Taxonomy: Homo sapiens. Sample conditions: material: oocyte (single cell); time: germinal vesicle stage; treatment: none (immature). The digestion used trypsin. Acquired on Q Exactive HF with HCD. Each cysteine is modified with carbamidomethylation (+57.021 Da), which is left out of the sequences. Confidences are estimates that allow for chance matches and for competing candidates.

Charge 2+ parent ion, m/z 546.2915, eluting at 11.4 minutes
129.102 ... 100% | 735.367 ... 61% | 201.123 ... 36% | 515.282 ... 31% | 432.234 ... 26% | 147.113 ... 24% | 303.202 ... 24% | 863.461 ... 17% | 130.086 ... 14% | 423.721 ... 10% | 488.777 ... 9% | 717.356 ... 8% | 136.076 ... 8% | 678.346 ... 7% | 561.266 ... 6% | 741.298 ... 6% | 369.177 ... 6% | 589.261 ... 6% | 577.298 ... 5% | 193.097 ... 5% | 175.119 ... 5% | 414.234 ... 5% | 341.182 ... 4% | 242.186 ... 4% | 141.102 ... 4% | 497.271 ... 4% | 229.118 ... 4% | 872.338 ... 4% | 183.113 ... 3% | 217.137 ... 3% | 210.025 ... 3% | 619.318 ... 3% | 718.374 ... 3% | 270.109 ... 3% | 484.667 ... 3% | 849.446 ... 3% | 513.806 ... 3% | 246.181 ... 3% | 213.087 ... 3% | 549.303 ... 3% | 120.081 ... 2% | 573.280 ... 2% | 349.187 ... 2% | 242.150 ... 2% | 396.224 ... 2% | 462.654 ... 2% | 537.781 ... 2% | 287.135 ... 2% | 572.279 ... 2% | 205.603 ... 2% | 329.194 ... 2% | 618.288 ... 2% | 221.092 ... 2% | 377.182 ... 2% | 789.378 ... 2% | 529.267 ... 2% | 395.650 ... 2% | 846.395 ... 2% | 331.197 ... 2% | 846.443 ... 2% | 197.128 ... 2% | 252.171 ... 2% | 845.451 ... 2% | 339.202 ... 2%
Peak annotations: 129.102 is y_1-H2O | 130.086 is y_1-NH3 | 136.076 is immonium Y | 147.113 is y_1 | 193.097 is int(GY-CO) | 201.123 is a_2 | 213.087 is int(PD) | 221.092 is int(GY) | 229.118 is b_2 | 242.186 is int(LK) | 246.181 is y_2 | 270.109 is int(PDG) | 303.202 is y_3 | 339.202 is b_3-H2O | 349.187 is int(KGY) | 369.177 is int(PDGV) | 396.224 is b_4-H2O | 414.234 is b_4 | 423.721 is y_8-NH3²⁺ | 432.234 is y_8²⁺ | 488.777 is y_9²⁺ | 497.271 is y_5-H2O | 515.282 is y_5 | 537.781 is p-NH3²⁺ | 549.303 is a_5 | 577.298 is b_5 | 678.346 is y_6 | 717.356 is y_7-H2O | 735.367 is y_7 | 789.378 is b_7 | 845.451 is y_8-H2O | 846.395 is b_8 | 846.443 is y_8-NH3 | 863.461 is y_8
Putative IDs:
#1 DLKGYPDGVK (99%)
Modifications: none
Molecular formula: C49H78N12O16
Monoisotopic mass: 1090.5659 Da
Error: +2.4 ppm
Bonds covered: 8 of 9
Protein match: Transducin-like enhancer protein 6 (TLE6, Q9H808)
Residues: 416-425